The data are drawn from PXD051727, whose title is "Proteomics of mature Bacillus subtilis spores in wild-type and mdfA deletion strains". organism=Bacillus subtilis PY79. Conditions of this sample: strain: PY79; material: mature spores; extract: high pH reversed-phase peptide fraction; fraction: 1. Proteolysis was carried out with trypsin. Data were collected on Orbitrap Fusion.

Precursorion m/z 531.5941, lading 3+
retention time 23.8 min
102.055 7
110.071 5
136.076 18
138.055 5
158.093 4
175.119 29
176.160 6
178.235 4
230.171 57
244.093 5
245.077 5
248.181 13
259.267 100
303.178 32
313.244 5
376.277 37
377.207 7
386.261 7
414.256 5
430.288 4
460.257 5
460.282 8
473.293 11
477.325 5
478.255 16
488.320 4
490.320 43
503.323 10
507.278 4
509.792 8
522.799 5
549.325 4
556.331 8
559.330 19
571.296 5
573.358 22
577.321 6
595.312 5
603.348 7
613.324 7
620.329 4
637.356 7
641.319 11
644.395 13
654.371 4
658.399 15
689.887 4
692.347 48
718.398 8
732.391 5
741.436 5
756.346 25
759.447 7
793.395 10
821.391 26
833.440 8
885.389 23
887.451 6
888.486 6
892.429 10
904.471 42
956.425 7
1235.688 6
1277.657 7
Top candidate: (tmt)-M(ox)TYDEAM(ox)NK(tmt)
Certainty: 0.99
Other candidates: nothing close
Formula: C61[13C]8H111N13[15N]2O23S2 | Precursor error: -1.4 ppm | Matched intensity: 48% | From protein: Aspartate--tRNA(Asp/Asn) ligase (aspS, O32038) | Position in protein: 277-285 | Taxon: Bacillus subtilis | Order taken from the database: none
Explained peaks:
102.06 imm E
136.08 imm Y
230.17 tag ion
376.28 y1
377.21 b1
414.26 b2-CH4SO
473.29 y2-NH3
478.26 b2
490.32 y2
573.36 y3-CH4SO
577.32 b3-CH4SO
613.32 a3
620.33 y3-NH3
637.36 y3
641.32 b3
644.40 y4-CH4SO
692.35 b4-CH4SO
756.35 b4
821.39 b5-CH4SO
885.39 b5
892.43 b6-CH4SO
956.43 b6
Probably co-isolated: (tmt)-TEVVTER, charge 2, m/z 531.80; its peaks: y1 175.12, b3 559.33, y5 603.35, b4 658.40, y6 732.39, b5 759.45, b6 888.49